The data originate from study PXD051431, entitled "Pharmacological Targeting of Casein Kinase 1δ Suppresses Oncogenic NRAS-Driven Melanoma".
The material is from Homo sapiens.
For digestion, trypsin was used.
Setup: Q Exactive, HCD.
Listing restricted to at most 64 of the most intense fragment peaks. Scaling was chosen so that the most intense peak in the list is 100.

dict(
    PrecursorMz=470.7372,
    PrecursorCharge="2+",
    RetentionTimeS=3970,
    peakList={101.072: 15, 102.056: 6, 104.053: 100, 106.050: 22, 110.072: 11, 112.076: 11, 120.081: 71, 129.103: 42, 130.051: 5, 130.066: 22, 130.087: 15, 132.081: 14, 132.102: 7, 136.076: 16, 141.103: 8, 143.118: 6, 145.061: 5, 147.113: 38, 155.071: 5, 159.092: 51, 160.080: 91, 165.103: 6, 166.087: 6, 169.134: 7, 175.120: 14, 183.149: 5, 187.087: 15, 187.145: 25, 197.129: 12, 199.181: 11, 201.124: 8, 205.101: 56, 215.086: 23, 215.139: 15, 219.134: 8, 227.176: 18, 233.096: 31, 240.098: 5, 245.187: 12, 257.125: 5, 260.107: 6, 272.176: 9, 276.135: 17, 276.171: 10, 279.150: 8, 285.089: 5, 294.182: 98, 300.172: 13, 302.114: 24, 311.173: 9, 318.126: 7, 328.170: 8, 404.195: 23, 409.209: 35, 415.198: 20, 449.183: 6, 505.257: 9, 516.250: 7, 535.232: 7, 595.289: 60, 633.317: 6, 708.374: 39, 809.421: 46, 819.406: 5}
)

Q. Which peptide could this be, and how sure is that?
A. MTIWDFK - very high, 99%

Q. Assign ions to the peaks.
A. 147.113: y1 | 294.182: y2 | 409.209: y3 | 595.289: y4 | 708.374: y5 | 809.421: y6 | 233.096: b2 | 129.103: y1-H2O | 130.087: y1-NH3 | 276.171: y2-H2O | 215.086: b2-H2O | 328.170: b3-H2O | 205.101: a2 | 187.145: internal TI-CO | 197.129: internal TI-H2O | 215.139: internal TI | 272.176: internal IW-CO | 300.172: internal IW | 302.114: internal WD | 415.198: internal IWD | 449.183: internal WDF | 516.250: internal TIWD | 104.053: immonium M | 120.081: immonium F | 159.092: immonium W

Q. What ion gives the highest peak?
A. The ion observed at m/z 104.053 is immonium M. It represents the immonium ion of methionine.

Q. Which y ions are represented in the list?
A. y1, y2, y3, y4, y5 and y6.